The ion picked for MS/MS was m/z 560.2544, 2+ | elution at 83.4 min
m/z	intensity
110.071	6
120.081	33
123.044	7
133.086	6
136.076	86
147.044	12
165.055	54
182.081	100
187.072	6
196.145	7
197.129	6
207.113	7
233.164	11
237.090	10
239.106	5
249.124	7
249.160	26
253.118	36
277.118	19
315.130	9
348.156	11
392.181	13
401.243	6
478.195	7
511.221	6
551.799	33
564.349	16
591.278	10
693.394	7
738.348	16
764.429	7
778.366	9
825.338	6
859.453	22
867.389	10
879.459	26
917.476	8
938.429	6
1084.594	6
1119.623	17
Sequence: YIDAQFEAY [confident, 99%]
Bonds covered: 5 of 8 | Measured neutral mass: 1118.494 Da
Marked peaks:
y1: 182.081
y2: 253.118
b3: 392.181
b5: 591.278
b6: 738.348
b7: 867.389
b8: 938.429
y4-H2O: 511.221
y7-H2O: 825.338
a2: 249.160
int DA: 187.072
int FE-CO: 249.124
int FE: 277.118
int DAQ: 315.130
int FEA: 348.156
imm F: 120.081
imm Y: 136.076

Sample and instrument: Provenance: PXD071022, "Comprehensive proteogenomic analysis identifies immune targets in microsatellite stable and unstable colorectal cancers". Organism(s): Homo sapiens. Conditions of this sample: material: primary tumor tissue (colon); clinical group: colorectal adenocarcinoma; extract: HLA class I peptides (W6/32 immunoprecipitation). No protease step here; the peptides were measured undigested. The mass spectrometer used for acquisition was Orbitrap Ascend.